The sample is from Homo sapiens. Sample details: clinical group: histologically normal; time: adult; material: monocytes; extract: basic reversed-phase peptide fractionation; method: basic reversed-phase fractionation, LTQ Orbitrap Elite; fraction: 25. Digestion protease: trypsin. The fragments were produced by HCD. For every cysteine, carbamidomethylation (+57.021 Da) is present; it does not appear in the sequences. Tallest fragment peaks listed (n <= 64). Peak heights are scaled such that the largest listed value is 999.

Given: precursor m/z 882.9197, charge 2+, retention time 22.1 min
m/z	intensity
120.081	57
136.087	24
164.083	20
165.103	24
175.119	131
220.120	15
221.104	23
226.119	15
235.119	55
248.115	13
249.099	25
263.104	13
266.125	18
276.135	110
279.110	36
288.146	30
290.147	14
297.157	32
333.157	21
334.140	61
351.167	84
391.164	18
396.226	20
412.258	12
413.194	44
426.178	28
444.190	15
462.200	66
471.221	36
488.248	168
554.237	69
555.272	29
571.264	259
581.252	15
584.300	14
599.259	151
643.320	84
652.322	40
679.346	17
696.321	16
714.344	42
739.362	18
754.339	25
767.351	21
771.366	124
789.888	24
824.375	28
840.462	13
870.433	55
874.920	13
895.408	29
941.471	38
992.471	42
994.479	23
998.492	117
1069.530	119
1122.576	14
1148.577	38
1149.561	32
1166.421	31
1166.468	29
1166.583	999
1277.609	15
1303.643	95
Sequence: ADFQHPAGAVGPEPTDR
How sure: 0.99
Calculated mass: 1763.8227 Da
Precursor error: +1.2 ppm
Explained intensity: 83%
Observed mass: 1763.825 Da
Order taken from the database: A1-D2, P12-E13, P14-T15
Identified fragments: [(120.081, "immonium F"), (175.119, "y1"), (226.119, "internal PAG"), (235.119, "internal HP"), (263.104, "internal DF"), (266.125, "internal QH"), (276.135, "internal FQ"), (290.147, "y2"), (297.157, "internal PAGA"), (334.140, "b3"), (391.164, "internal DFQ"), (396.226, "internal PAGAV"), (413.194, "internal FQH"), (444.190, "b4-18"), (462.200, "b4"), (471.221, "y4-17"), (488.248, "y4"), (571.264, "a5"), (581.252, "b5-18"), (599.259, "b5"), (643.320, "y13-18^2"), (652.322, "y13^2"), (714.344, "y6"), (754.339, "y7-17"), (767.351, "b7"), (771.366, "y7"), (789.888, "y15^2"), (824.375, "b8"), (870.433, "y8"), (895.408, "b9"), (941.471, "y9"), (994.479, "b10"), (998.492, "y10"), (1069.530, "y11"), (1148.577, "y12-18"), (1149.561, "y12-17"), (1166.583, "y12"), (1303.643, "y13")]